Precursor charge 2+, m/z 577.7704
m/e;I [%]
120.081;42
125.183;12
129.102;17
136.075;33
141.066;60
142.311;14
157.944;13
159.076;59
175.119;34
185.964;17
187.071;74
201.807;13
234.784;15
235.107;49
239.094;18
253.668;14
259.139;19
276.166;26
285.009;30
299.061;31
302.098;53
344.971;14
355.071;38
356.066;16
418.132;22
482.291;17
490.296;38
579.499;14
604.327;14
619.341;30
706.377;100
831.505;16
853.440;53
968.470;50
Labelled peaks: 175.119 (y1); 276.166 (y2); 490.296 (y4); 619.341 (y5); 706.377 (y6); 853.440 (y7); 968.470 (y8); 187.071 (b2); 302.098 (b3); 259.139 (y2-NH3); 159.076 (a2); 235.107 (internal-FS); 120.081 (Imm-F)
Best candidate: GEDFSETLTR (confidence 99%)
PTMs: none
Precursor mass error: +1.0 ppm
Bonds covered: 7 of 9
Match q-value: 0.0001
Order not shown by the fragments: G1-E2, T7-L8

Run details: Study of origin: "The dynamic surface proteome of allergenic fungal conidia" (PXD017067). Experimental condition: strain: CEA10; material: resting conidia. Enzyme used for proteolysis: trypsin. The instrument used was Q Exactive.